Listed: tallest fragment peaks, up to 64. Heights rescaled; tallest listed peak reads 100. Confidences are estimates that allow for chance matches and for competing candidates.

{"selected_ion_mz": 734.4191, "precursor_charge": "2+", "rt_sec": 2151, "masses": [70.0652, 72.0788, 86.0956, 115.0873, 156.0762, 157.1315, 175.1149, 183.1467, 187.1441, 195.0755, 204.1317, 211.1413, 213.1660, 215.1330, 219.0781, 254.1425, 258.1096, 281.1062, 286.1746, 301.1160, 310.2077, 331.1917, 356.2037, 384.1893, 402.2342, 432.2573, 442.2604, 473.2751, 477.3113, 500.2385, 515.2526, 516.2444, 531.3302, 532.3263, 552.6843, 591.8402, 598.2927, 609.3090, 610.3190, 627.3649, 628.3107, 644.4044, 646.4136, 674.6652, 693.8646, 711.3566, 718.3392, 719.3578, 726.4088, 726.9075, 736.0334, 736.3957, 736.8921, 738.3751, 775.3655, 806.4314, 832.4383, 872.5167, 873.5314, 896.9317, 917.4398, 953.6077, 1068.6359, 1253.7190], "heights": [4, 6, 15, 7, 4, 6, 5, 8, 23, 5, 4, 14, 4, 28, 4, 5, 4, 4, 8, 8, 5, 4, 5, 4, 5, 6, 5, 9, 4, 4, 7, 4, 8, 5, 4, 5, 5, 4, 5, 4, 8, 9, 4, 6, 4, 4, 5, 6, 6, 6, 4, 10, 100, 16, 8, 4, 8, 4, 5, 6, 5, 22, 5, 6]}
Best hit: TLANDPIVIVSAVR
Assignment confidence: 45%
Alternatives: TIANDPIVIVSAVR (prob. 45%)
Fragment annotation (best match):
432.2573 → y4
531.3302 → y5
644.4044 → y6
953.6077 → y9
477.3113 → y9^2
1068.6359 → y10
591.8402 → y11^2
1253.7190 → y12
627.3649 → y12^2
286.1746 → b3
515.2526 → b5
806.4314 → b8-18
187.1441 → a2
301.1160 → internal AND
70.0652 → imm P
72.0788 → imm V
86.0956 → imm L/I

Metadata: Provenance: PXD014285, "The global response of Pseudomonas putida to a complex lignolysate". Source organism: Pseudomonas putida KT2440. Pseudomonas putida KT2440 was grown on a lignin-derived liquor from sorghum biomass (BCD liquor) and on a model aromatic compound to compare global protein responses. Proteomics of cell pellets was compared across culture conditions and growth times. Cell pellet proteins extracted, quantified by BioRad DC assay, reduced, alkylated, trypsin digested; 20 ug peptides analysed on Agilent 1290 UHPLC coupled to 6550 iFunnel Q-TOF. Experimental condition: strain: KT2440; material: cell pellet; time: 10 hours. Protease: trypsin. For these measurements the instrument was 6550 iFunnel Q-TOF LC/MS.